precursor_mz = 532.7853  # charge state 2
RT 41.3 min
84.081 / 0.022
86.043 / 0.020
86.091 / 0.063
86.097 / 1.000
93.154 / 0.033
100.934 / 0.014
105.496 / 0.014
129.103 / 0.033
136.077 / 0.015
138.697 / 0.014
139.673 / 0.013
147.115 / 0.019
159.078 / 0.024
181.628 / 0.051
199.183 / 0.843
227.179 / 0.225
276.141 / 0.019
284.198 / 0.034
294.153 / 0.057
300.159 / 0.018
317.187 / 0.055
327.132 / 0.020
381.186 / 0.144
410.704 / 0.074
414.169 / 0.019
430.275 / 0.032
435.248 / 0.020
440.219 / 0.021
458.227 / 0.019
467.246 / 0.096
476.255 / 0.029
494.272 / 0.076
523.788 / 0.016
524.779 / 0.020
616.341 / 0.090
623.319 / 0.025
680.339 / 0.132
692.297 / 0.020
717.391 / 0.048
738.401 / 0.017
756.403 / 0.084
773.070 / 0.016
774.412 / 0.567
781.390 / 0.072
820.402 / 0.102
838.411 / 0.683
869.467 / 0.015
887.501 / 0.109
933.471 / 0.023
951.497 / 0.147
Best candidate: ILGTGELSM(ox)K (99%)
Theoretical neutral mass: 1063.5583 Da | Intensity explained: 90% | Backbone bonds with an ion: 9 of 9 | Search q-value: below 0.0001 | Residues whose order the peaks leave open: none
Annotated peaks: L/I immonium 86.097; a2 199.183; y8 838.411; y8-CH4SO 774.412; b2 227.179; y9 951.497; y3 381.186; y6 680.339; y9-CH4SO 887.501; y8-H2O 820.402; y9-H2O++ 467.246; y6-CH4SO 616.341; y4 494.272; y8-H2O++ 410.704; y7 781.390; y2 294.153; y3-CH4SO 317.187; y7-CH4SO 717.391; b3 284.198; y1-H2O 129.103; y4-CH4SO 430.275; y9++ 476.255; y5 623.319; int. GT 159.078; K-NH3 immonium 84.081; y2-H2O 276.141; y1 147.115; int. GEL 300.159; parent-H2O++ 523.788

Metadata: In terms of species, the sample is from Arabidopsis thaliana. Experimental condition: genotype: DCS2 overexpression (YFP tag); treatment: immunoprecipitation bait DCS2 (YFP tag). Enzymatic digestion was performed using trypsin. Peptides were fragmented with HCD and the spectra were recorded on Orbitrap Fusion.